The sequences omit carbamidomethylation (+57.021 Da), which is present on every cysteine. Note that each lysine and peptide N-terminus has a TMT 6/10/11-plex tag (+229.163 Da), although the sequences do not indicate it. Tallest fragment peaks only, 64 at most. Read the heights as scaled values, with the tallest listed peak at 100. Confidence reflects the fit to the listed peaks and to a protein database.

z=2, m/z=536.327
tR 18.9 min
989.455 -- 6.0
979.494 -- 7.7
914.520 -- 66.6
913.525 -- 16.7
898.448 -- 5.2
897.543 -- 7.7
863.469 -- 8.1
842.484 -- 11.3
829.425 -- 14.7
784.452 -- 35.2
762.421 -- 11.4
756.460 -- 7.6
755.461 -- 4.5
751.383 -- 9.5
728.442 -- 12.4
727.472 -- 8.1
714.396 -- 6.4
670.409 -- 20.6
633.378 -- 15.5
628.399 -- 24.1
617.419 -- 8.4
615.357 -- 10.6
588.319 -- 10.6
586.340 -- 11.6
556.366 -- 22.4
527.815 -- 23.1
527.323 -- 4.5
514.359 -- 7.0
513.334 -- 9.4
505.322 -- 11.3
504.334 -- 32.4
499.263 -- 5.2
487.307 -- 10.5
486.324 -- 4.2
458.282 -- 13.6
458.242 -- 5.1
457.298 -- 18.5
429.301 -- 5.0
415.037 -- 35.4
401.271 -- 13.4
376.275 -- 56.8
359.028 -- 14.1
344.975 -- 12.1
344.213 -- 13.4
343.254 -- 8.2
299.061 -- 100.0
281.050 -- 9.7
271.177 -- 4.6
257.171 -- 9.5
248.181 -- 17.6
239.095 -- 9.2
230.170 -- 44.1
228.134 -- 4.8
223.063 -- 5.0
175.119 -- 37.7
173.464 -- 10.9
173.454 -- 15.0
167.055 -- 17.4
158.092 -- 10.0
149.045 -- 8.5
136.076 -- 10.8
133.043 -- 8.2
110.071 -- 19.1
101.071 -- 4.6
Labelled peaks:
* 175.119 = y(1) +R
* 615.357 = y(5)
* 728.442 = y(6) +L
* 344.213 = b(1) +N
* 457.298 = b(2) +L
* 556.366 = b(3) +V
* 670.409 = b(4) +N
* 784.452 = b(5) +N
* 897.543 = b(6) +L
* 158.092 = y(1)-NH3
* 271.177 = y(2)-NH3
* 499.263 = y(4)-NH3
* 429.301 = a(2)
* 756.460 = a(5)
* 527.323 = precursor-H2O^2
* 527.815 = precursor-NH3^2
* 230.170 = intact tag
Proposed peptides:
* NLVNNLR - 98%
Molecular formula: C43[13C]4H83N14[15N]O13; Matched intensity: 28%; Bonds covered: 6 of 6; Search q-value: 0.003; Protein match: Myeloid cell nuclear differentiation antigen (MNDA, P41218); Neutral mass: 1070.639 Da; Stretches of unproven order: none
Another precursor seems to contribute: LDQQDCIQK/3 at m/z 535.96, with y(1) 376.275, b(2) 458.282, y(2) 504.334, b(3) 586.340, y(3) 617.419, b(4) 714.396, b(5) 829.425, b(6) 989.455

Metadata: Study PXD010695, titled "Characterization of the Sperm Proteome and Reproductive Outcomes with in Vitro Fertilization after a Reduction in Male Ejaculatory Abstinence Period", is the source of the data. The sample is from Homo sapiens. Sample conditions: material: sperm from semen; clinical group: normal. Proteins were subjected to digestion with trypsin. The fragmentation method was HCD, and the measurements were made on Orbitrap Fusion.